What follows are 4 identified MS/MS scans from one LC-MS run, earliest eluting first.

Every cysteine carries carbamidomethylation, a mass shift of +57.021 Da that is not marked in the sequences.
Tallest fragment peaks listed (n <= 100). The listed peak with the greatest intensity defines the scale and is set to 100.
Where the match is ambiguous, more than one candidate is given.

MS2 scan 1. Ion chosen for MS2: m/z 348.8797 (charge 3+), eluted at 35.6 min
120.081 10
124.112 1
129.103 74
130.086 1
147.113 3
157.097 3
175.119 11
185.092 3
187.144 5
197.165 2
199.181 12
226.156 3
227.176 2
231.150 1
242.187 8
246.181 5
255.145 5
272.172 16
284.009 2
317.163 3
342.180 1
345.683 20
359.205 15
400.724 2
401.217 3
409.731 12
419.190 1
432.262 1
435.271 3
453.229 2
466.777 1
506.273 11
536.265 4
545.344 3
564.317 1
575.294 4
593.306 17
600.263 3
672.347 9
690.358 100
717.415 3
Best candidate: LLKPSFSPR (confidence 99%)
Formula: C49H81N13O12; Protein: Serpin A12 (SERPINA12, Q8IW75)
Identified fragments: y1 at 175.119; y2 at 272.172; y3 at 359.205; y4 at 506.273; y5 at 593.306; y6 at 690.358; y6++ at 345.683; y7++ at 409.731; b2 at 227.176; y2-NH3 at 255.145; y3-NH3 at 342.180; y5-H2O at 575.294; y6-H2O at 672.347; y7-H2O++ at 400.724; y7-NH3++ at 401.217; a2 at 199.181; int(PS-CO) at 157.097; int(PS) at 185.092; int(KP) at 226.156; int(LK) at 242.187; imm. F at 120.081

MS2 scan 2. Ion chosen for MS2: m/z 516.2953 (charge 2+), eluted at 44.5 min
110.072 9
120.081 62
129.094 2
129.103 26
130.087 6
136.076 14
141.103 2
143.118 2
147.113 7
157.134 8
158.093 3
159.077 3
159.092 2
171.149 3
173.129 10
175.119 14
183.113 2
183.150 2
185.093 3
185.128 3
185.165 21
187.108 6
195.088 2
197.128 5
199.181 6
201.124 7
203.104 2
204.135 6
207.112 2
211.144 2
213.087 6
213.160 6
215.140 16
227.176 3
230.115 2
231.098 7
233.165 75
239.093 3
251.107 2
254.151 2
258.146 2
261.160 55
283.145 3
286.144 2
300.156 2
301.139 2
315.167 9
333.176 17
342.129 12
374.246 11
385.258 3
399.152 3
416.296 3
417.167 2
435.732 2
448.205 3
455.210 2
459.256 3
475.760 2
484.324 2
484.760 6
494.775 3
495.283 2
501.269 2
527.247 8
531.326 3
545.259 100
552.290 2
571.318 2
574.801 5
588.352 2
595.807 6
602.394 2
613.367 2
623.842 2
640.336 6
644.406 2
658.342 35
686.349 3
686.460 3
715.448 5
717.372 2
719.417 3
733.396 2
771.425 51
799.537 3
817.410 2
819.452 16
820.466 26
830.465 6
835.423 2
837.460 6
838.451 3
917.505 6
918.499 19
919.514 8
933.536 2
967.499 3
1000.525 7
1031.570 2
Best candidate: IFILPDEGK (confidence 99%)
Formula: C49H78N10O14; Protein: Serpin A12 (SERPINA12, Q8IW75)
Identified fragments: y1 at 147.113; y2 at 204.135; y3 at 333.176; y4 at 448.205; y5 at 545.259; y6 at 658.342; y7 at 771.425; y8 at 918.499; b2 at 261.160; b3 at 374.246; y1-H2O at 129.103; y1-NH3 at 130.087; y2-NH3 at 187.108; y3-H2O at 315.167; y5-H2O at 527.247; y6-H2O at 640.336; a2 at 233.165; int(LP-CO) at 183.150; int(PD-CO) at 185.093; int(IL-CO) at 199.181; int(LP) at 211.144; int(PD) at 213.087; int(IL) at 227.176; int(PDE) at 342.129; int(PDEG) at 399.152; imm. F at 120.081

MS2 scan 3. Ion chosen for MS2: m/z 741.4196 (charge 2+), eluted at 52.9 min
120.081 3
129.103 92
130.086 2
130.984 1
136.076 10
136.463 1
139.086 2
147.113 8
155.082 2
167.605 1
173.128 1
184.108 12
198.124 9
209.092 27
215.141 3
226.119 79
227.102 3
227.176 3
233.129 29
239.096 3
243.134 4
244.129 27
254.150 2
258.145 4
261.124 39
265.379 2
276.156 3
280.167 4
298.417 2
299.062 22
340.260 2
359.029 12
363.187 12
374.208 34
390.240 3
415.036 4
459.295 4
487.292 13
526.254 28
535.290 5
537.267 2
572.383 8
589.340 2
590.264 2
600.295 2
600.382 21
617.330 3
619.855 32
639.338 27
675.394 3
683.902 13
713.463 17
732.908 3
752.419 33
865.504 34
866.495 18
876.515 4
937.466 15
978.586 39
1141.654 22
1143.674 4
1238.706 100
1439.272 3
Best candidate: DKPYLLLIYSEK (confidence 99%)
Formula: C71H112N14O20; Protein: Serpin A12 (SERPINA12, Q8IW75)
Identified fragments: y1 at 147.113; y2 at 276.156; y3 at 363.187; y4 at 526.254; y5 at 639.338; y6 at 752.419; y7 at 865.504; y8 at 978.586; y9 at 1141.654; y10 at 1238.706; y10++ at 619.855; y11++ at 683.902; b2 at 244.129; b5 at 617.330; y1-H2O at 129.103; y1-NH3 at 130.086; y2-H2O at 258.145; y11-NH3++ at 675.394; b2-H2O at 226.119; b2-NH3 at 227.102; precursor-NH3++ at 732.908; int(LL) at 227.176; int(PY-CO) at 233.129; int(PY) at 261.124; int(LLL) at 340.260; int(PYL) at 374.208; int(YLL) at 390.240; int(PYLL) at 487.292; int(PYLLLI) at 713.463; imm. Y at 136.076

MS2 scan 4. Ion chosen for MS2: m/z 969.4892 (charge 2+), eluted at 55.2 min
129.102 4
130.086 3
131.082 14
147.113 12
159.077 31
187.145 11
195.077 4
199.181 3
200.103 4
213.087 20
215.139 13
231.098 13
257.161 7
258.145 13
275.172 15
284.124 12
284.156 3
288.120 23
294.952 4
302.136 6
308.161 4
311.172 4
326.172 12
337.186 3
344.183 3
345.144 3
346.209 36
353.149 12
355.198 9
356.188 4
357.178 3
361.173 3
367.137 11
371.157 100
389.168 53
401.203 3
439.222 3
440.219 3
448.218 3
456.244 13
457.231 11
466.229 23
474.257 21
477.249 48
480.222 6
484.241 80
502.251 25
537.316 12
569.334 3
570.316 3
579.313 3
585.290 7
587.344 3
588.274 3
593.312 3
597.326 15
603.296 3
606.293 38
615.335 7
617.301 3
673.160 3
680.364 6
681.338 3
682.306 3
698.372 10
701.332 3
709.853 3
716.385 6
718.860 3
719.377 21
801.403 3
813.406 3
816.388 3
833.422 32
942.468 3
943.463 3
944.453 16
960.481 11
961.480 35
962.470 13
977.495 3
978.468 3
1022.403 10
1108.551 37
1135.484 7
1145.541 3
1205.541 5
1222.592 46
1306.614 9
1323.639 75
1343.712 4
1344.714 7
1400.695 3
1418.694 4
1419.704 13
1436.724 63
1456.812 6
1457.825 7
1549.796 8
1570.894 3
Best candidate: SAETILTNFQNLEMAQK (confidence 99%)
Formula: C83H136N22O29S; Protein: Serpin A12 (SERPINA12, Q8IW75)
Identified fragments: y1 at 147.113; y2 at 275.172; y3 at 346.209; y4 at 477.249; y5 at 606.293; y6 at 719.377; y7 at 833.422; y8 at 961.480; y9 at 1108.551; y10 at 1222.592; y11 at 1323.639; y12 at 1436.724; y12++ at 718.860; y13 at 1549.796; b2 at 159.077; b3 at 288.120; b4 at 389.168; b5 at 502.251; b6 at 615.335; b7 at 716.385; b9 at 977.495; y1-H2O at 129.102; y1-NH3 at 130.086; y2-H2O at 257.161; y2-NH3 at 258.145; y7-NH3 at 816.388; y8-H2O at 943.463; y8-NH3 at 944.453; y11-NH3 at 1306.614; y12-NH3 at 1419.704; y12-H2O++ at 709.853; b4-H2O at 371.157; b5-H2O at 484.241; b6-H2O at 597.326; b7-H2O at 698.372; b8-NH3 at 813.406; a2 at 131.082; a4 at 361.173; a5 at 474.257; a6 at 587.344; precursor-H2O++ at 960.481; int(TI-CO) at 187.145; int(AQ) at 200.103; int(ET-H2O) at 213.087; int(TI) at 215.139; int(ET) at 231.098; int(AET-H2O) at 284.124; int(AET) at 302.136; int(ETI-H2O) at 326.172; int(ETI) at 344.183; int(NLE) at 357.178

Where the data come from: The sample is from Homo sapiens. Method used for fragmentation: HCD.